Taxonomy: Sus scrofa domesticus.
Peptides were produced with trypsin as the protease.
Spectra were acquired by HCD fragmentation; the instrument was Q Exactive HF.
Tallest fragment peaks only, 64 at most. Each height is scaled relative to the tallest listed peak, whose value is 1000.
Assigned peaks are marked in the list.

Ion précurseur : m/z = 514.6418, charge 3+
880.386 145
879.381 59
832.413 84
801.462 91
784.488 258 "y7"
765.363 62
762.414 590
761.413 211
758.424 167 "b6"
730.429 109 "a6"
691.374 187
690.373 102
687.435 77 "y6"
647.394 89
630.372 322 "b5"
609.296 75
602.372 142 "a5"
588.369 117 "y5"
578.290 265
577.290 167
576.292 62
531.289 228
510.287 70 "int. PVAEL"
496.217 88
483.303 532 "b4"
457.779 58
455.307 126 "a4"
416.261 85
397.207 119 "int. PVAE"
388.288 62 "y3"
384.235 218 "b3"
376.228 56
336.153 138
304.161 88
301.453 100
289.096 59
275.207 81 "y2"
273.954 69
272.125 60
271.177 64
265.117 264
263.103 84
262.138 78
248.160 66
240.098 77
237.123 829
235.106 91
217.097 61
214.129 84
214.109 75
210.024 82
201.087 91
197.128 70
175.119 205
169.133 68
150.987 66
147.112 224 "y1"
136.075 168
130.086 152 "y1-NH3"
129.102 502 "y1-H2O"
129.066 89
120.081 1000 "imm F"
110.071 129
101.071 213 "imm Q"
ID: RNLVFQPVAELKK (prob. 99%)
PTMs: none
Calculated monoisotopic mass: 1540.9089 Da
Share of listed intensity explained: 43%
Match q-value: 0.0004
Residues the ladder does not order: R1-L3, A9-E10